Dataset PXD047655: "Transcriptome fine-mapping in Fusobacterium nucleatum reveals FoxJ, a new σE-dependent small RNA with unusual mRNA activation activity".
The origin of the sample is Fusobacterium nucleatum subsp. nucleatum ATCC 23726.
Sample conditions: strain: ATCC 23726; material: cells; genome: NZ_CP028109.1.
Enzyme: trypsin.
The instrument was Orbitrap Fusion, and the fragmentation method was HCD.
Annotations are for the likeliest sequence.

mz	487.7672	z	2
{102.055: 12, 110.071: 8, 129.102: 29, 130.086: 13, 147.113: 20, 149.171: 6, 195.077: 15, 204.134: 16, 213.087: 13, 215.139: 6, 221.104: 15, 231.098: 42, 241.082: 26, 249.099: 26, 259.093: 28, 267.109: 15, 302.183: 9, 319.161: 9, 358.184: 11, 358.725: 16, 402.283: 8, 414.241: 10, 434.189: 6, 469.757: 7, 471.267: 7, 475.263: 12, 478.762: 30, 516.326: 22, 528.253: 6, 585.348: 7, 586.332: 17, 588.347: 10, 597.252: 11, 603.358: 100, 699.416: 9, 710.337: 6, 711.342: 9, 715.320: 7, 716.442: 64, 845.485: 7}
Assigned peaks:
147.113 y1 +K
402.283 y3 +RV
516.326 y4 +N
603.358 y5 +S
302.183 y5++
716.442 y6 +L
358.725 y6++
845.485 y7 +E
259.093 b2 +EE
129.102 y1-H2O
130.086 y1-NH3
585.348 y5-H2O
586.332 y5-NH3
699.416 y6-NH3
414.241 y7-H2O++
241.082 b2-H2O
711.342 b6-H2O
102.055 a1
231.098 a2
478.762 parent-H2O++
358.184 int SNR
471.267 int LSNR
First choice: EELSNRVK (near certain)
Mods: none
Elemental formula: C40H71N13O15
Calculated mass: 973.5193 Da
Mass error: +0.6 ppm
Intensity explained: 72%
Bond coverage: 6 of 7